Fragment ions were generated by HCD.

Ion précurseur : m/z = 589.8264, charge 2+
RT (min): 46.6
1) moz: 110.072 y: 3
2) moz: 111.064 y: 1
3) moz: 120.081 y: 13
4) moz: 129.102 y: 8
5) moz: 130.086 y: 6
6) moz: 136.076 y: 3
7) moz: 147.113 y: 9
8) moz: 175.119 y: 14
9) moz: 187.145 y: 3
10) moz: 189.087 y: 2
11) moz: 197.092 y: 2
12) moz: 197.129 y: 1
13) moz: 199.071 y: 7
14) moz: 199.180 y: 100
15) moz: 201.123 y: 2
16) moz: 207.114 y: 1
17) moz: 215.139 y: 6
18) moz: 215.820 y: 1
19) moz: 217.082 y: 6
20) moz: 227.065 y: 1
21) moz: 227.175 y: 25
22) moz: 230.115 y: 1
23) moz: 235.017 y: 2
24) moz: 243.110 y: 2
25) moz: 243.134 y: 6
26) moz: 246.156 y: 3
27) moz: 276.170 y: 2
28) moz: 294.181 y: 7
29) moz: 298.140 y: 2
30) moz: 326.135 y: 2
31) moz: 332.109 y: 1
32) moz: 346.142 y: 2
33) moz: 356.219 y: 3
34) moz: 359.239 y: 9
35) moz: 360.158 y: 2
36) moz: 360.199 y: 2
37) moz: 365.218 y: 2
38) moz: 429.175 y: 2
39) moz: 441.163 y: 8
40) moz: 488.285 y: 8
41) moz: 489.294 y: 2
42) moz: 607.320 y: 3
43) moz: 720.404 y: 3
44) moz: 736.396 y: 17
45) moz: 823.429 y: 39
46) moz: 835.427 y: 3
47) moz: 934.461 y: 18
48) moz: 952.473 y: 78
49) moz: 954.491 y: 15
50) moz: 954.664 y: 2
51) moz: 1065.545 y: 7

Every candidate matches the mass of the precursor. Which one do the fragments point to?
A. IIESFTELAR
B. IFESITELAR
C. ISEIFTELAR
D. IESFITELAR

Candidate A.

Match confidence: firm, 99%
Peak identities: {"imm(F)": 120.081, "y1": 175.119, "ES-CO internal": 189.087, "ES-H2O internal": 199.071, "a2": 199.180, "IE-CO internal": 215.139, "ES internal": 217.082, "b2": 227.175, "IE internal": 243.134, "y2": 246.156, "b3": 356.219, "y3": 359.239, "y4": 488.285, "y6": 736.396, "y7": 823.429, "y8-H2O": 934.461, "y8": 952.473}